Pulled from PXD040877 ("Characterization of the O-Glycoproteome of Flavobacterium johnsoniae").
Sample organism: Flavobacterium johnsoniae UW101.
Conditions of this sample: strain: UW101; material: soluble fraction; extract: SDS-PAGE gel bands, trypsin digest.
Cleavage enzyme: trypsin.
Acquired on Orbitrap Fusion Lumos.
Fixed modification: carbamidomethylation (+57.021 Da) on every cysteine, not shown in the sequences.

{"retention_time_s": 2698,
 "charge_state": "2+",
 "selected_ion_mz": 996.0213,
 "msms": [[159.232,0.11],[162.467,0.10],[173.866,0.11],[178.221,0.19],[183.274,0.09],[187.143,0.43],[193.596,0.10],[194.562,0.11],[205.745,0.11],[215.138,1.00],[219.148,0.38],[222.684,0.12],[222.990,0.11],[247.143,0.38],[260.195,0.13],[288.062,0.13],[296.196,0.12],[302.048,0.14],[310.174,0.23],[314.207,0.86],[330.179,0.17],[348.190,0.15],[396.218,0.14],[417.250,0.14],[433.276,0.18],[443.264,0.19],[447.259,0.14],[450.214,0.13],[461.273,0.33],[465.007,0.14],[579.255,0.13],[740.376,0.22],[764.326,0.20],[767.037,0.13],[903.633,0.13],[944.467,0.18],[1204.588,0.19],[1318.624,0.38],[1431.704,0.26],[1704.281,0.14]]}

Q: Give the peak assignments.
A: y2 = 310.17 | y6 = 740.38 | y8 = 944.47 | y10 = 1204.59 | y12 = 1318.62 | y13 = 1431.70 | b2 = 215.14 | b3 = 314.21 | b4 = 461.27 | b3-H2O = 296.20 | b4-H2O = 443.26 | a2 = 187.14 | a4 = 433.28 | internal VF-CO = 219.15 | internal VF = 247.14 | internal FVIG = 417.25

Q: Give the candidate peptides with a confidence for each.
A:
- TLVFVIGGPYGFSETIYK (prob. 0.99)

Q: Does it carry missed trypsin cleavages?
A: No site was missed.

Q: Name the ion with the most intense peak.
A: That's b2 at m/z 215.138, in other words the first 2 residues (TL), charge 1+.

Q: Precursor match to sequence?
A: With a calculated m/z of 996.0299, the error comes to -8.6 ppm.

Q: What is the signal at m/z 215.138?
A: That peak, m/z 215.138, is b2: the first 2 residues (TL), charge 1+.